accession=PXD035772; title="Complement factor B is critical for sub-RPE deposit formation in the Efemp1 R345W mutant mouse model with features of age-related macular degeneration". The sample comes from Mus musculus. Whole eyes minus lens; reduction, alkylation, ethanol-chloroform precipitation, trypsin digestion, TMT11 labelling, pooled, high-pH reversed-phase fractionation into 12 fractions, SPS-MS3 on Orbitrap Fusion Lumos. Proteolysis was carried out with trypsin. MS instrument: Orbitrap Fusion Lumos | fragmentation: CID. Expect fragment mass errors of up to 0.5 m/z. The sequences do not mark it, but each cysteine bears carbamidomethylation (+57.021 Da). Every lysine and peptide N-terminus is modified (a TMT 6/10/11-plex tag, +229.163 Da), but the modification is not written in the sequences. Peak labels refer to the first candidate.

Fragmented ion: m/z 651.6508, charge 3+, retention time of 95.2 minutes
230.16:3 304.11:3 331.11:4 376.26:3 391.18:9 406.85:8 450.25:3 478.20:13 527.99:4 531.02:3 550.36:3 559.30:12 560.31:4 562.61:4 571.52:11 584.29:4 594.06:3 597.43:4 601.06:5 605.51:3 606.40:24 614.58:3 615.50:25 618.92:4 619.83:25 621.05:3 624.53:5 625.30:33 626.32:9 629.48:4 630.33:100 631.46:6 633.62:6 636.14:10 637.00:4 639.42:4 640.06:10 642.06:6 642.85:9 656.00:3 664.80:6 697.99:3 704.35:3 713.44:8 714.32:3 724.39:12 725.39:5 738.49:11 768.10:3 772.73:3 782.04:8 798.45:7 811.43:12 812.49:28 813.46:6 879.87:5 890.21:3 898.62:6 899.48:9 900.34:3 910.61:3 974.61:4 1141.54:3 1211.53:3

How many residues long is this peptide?
The peptide has 16 residues.

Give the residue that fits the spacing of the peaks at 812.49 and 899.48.
The residue mass of serine (S) is 87.03, which matches the gap of 86.99.

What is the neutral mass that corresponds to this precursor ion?
1951.931 Da, where the mass equals 3 times (m/z − 1.00728).

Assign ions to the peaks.
304.11 y2+, 391.18 y3+, 478.20 y4+, 625.30 y5+, 724.39 y6+, 811.43 y7+, 527.99 y9++, 1141.54 y10+, 571.52 y10++, 697.99 y13++, 559.30 b3+, 713.44 b5+, 812.49 b6+, 899.48 b7+, 615.50 b10++, 664.80 b11++, 738.49 b12++, 782.04 b13++, 606.40 b10-H2O++, 560.31 b3+ iso1, 626.32 y5+ iso1, 714.32 b5+ iso1, 725.39 y6+ iso1, 813.46 b6+ iso1, 900.34 b7+ iso1

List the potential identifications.
  AEEPGVSDQSVFSSER | 99%

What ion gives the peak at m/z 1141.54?
The ion y10+ gives the peak at m/z 1141.54; it corresponds to the last 10 residues (SDQSVFSSER), charge 1+.

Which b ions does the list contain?
b3, b5, b6, b7, b10, b11, b12 and b13.